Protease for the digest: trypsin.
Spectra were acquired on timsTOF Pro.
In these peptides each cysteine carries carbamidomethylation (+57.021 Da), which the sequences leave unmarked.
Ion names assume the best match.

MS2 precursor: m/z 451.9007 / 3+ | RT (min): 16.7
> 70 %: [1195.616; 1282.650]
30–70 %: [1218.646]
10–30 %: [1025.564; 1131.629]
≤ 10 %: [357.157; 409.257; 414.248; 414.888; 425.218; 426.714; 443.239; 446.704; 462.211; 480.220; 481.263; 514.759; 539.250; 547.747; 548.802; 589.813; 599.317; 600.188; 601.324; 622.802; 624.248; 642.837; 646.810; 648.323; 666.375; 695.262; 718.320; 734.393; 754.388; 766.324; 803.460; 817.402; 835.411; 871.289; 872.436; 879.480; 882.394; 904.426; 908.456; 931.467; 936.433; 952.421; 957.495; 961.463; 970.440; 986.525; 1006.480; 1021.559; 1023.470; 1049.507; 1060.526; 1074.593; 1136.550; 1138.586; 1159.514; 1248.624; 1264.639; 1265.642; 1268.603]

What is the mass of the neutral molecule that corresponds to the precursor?
Using (m/z − 1.00728) × 3, the mass is 1352.680 Da.

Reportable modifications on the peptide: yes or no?
Yes, oxidation on M8.

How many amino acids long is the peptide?
A total of 12 residues.

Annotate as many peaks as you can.
- 754.388: y6
- 1138.586: y9 +IDR
- 1195.616: y10 +G
- 1282.650: y11 +S
- 1023.470: b9
- 547.747: b10²⁺ +A
- 1074.593: y9-CH4SO
- 1218.646: y11-CH4SO
- 1264.639: y11-H2O
- 1265.642: y11-NH3

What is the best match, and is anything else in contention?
{"ASGIDREM[+15.9949]FALK": "fairly high"}

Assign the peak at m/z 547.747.
m/z: 547.747 | Ion: b10²⁺ | Description: the first 10 residues (ASGIDREMFA), charge 2+